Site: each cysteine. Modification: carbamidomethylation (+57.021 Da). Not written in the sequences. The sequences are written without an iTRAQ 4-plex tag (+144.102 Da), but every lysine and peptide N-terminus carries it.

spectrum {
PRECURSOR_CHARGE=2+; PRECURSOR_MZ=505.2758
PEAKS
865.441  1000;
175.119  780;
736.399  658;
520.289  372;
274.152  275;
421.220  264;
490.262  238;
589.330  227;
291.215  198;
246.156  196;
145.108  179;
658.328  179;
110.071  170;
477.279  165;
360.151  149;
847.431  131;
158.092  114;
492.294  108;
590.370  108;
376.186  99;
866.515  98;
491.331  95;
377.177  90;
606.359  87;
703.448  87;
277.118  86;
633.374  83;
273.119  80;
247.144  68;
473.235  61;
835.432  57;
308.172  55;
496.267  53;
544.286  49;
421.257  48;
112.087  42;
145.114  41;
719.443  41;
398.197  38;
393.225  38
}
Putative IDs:
- EFVISDR (prob. 0.99)
Modifications: only the fixed ones | Theoretical neutral mass: 1008.5362 Da | Backbone bonds with an ion: 5 of 6 | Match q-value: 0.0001 | Protein: Coactosin-like protein (Cotl1, Q9CQI6) | Position in protein: 111-117 | Species: Mus musculus | Neutral mass: 1008.537 Da | Residues whose order the peaks leave open: S5-D6
Explained peaks: y1 (175.119) | y6 (736.399) | b3 (520.289) | b1 (274.152) | b2 (421.220) | y4 (490.262) | y5 (589.330) | a1 (246.156) | cleaved tag (145.108) | y3-NH3 (360.151) | y1-NH3 (158.092) | a3 (492.294) | y3 (377.177) | b4 (633.374) | y2-NH3 (273.119) | int FV (247.144) | y4-NH3 (473.235) | b6 (835.432) | prec-H2O²⁺ (496.267) | immonium R-NH3 (112.087) | a2 (393.225)

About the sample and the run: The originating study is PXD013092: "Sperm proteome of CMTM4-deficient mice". The sample under study is from Mus musculus. Recorded for this sample: material: sperm; itraq mix: Cmtm4 knockout and wild type. Digestion of the proteins employed trypsin. Acquisition was done on Q Exactive.